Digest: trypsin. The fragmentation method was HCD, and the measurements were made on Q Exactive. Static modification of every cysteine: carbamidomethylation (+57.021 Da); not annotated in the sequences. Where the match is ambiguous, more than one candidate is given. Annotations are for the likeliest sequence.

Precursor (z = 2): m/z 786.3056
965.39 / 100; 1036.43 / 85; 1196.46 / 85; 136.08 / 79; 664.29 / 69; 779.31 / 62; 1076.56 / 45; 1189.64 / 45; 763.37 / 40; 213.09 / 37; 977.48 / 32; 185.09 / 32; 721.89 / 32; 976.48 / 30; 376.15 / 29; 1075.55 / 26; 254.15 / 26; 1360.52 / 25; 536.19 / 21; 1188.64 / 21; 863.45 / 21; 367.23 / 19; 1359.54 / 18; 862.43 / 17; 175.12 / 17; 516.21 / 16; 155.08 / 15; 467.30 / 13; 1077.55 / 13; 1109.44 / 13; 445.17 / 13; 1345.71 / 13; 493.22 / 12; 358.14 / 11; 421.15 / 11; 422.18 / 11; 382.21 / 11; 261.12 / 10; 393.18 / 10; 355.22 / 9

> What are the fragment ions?
136.08 (imm. Y); 175.12 (y1); 185.09 (a2); 213.09 (b2); 261.12 (internal-PY); 358.14 (b3-H2O); 376.15 (b3); 421.15 (internal-PYC); 422.18 (y3); 493.22 (y4); 536.19 (b4); 664.29 (y6); 779.31 (y7); 965.39 (y8); 1036.43 (y9); 1196.46 (y10); 1359.54 (y11)

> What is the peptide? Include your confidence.
DPYCAWDGNACSR 99%

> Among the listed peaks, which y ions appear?
y1, y3, y4, y6, y7, y8, y9, y10 and y11.

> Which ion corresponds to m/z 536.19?
The ion at m/z 536.19 is b4, corresponding to the first 4 residues (DPYC), charge 1+.

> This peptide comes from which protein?
Semaphorin-3D (Sema3d, Q8BH34), residues 549 to 561.